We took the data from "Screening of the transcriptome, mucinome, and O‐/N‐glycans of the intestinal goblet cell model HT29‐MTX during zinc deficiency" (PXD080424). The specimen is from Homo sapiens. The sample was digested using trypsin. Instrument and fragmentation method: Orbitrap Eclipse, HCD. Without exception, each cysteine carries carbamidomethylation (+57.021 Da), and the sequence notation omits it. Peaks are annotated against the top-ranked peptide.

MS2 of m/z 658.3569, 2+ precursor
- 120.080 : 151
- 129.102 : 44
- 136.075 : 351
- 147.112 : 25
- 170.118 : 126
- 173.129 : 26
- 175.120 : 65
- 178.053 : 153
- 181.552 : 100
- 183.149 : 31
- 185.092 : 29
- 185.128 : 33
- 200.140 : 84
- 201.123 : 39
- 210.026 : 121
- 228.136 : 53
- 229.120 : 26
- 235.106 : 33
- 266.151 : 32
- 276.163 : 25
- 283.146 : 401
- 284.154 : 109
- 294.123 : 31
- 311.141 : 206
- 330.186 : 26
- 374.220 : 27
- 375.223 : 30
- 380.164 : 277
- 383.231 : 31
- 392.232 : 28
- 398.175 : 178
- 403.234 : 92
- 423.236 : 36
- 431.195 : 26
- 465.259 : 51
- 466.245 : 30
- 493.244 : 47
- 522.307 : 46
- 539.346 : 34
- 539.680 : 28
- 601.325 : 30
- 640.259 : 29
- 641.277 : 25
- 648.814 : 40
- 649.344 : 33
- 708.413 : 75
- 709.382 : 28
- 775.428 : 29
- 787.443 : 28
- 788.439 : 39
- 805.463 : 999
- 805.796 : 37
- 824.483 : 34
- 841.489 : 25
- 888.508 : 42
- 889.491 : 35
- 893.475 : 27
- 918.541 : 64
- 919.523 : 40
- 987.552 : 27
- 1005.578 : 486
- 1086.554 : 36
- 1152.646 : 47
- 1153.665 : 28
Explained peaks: 175.120 (y1 +R) | 276.163 (y2 +T) | 423.236 (y3 +F) | 522.307 (y4 +V) | 708.413 (y6 +SV) | 805.463 (y7 +P) | 403.234 (y7++) | 918.541 (y8 +L) | 1005.578 (y9 +S) | 1152.646 (y10 +F) | 311.141 (b2 +YF) | 398.175 (b3 +S) | 893.475 (b8) | 787.443 (y7-H2O) | 788.439 (y7-NH3) | 987.552 (y9-H2O) | 380.164 (b3-H2O) | 493.244 (b4-H2O) | 283.146 (a2) | 649.344 (parent-H2O++) | 173.129 (internal SL-CO) | 185.092 (internal PS) | 201.123 (internal SL) | 383.231 (internal PSVV) | 120.080 (F immonium) | 136.075 (Y immonium)
Match: YFSLPSVVFTR
Estimated confidence: confident, 99%
Alternative assignments: none
Modifications: none
Molecular formula: C64H94N14O16
Calculated mass: 1314.6972 Da
Share of listed intensity explained: 69%
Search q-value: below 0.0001
Protein match: UDP-glucuronosyltransferase 1A10 (UGT1A10, Q9HAW8)
Residues: 160-170
Organism: Homo sapiens
Residues the ladder does not order: S6-V7